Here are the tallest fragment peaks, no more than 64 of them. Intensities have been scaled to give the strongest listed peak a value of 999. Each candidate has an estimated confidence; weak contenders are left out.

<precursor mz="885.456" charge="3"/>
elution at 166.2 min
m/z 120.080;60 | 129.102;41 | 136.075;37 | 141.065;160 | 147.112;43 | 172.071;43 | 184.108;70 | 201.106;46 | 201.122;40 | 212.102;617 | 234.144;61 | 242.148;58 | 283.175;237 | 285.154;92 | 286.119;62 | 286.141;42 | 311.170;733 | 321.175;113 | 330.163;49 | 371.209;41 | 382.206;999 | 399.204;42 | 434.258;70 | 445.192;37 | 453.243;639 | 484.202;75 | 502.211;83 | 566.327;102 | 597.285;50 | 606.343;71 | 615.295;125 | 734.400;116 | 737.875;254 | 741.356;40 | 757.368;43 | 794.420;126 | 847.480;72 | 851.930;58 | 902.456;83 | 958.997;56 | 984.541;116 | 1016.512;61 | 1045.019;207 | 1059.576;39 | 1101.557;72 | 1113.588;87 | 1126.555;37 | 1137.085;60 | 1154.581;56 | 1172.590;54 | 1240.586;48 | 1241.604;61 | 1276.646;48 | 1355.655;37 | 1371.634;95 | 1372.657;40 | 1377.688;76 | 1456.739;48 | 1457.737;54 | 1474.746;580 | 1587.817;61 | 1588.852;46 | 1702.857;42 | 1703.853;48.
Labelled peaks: 147.112 is y1, 234.144 is y2, 321.175 is y3, 434.258 is y4, 606.343 is y6, 734.400 is y7, 847.480 is y8, 984.541 is y9, 1113.588 is y10, 1276.646 is y11, 1377.688 is y12, 1474.746 is y13, 737.875 is y13++, 1587.817 is y14, 794.420 is y14++, 1702.857 is y15, 851.930 is y15++, 902.456 is y16++, 958.997 is y17++, 1016.512 is y18++, 1045.019 is y19++, 1101.557 is y20++, 1137.085 is y21++, 1172.590 is y22++, 141.065 is b1, 212.102 is b2, 311.170 is b3, 382.206 is b4, 453.243 is b5, 566.327 is b6, 129.102 is y1-H2O, 1456.739 is y13-H2O, 184.108 is a2, 283.175 is a3, 201.122 is internal LS, 242.148 is internal IQ, 330.163 is internal DLT, 445.192 is internal DLTD, 741.356 is internal PTYEHI, 136.075 is Imm-Y, 1457.737 is y13-H2O isotope, 1703.853 is y15 isotope
Candidate: [Carbamyl]-PAVAALGDLTDLPTYEHIQTALSSK
Assignment confidence: firm
Alternatives: none found
Chemical formula: C117H188N30O40; Explained intensity: 84%; Source protein: Mitochondrial-processing peptidase subunit alpha (PMPCA, Q10713); Taxon: Homo sapiens; Order taken from the database: T20-A21

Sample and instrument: The origin of the sample is Homo sapiens. Sample details: run type: fraction series; strain: HEK293; material: cells; dose: 1 mg peptide; fraction: 01. The digest was prepared with trypsin. Ions fragmented via HCD.